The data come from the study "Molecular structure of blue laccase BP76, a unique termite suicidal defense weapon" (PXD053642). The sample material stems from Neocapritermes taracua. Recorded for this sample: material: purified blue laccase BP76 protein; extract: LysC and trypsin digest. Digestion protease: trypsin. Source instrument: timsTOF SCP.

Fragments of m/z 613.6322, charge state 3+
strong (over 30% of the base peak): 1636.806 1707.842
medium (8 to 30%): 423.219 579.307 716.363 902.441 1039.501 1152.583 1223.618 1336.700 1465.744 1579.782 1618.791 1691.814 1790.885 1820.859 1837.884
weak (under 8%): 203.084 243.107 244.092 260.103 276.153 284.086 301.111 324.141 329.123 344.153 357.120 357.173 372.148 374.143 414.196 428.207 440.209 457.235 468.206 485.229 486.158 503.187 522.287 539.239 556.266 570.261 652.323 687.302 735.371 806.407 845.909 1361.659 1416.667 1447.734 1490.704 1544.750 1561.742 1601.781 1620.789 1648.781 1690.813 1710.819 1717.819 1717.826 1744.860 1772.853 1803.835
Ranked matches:
- MAGNELAIHWHGVFQ(deam)K (almost certain)
Theoretical neutral mass: 1837.8934 Da; Mass error: -10.1 ppm; Intensity explained: 74%; Backbone bonds with an ion: 14 of 15; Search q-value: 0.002; Neutral mass: 1837.875 Da
Identified fragments: {"276.153": "y2", "423.219": "y3", "522.287": "y4", "579.307": "y5", "716.363": "y6", "902.441": "y7", "1039.501": "y8", "1152.583": "y9", "1223.618": "y10", "1336.700": "y11", "1465.744": "y12", "1579.782": "y13", "1636.806": "y14", "1707.842": "y15", "203.084": "b2", "260.103": "b3", "374.143": "b4", "503.187": "b5", "687.302": "b7", "1416.667": "b13", "1447.734": "y12-H2O", "1618.791": "y14-H2O", "1690.813": "y15-NH3", "845.909": "y15-NH3 2+", "357.120": "b4-NH3", "486.158": "b5-NH3", "243.107": "internal AGN", "244.092": "internal NE", "301.111": "internal GNE", "324.141": "internal HW", "357.173": "internal NEL", "372.148": "internal AGNE", "414.196": "internal GNEL", "428.207": "internal NELA"}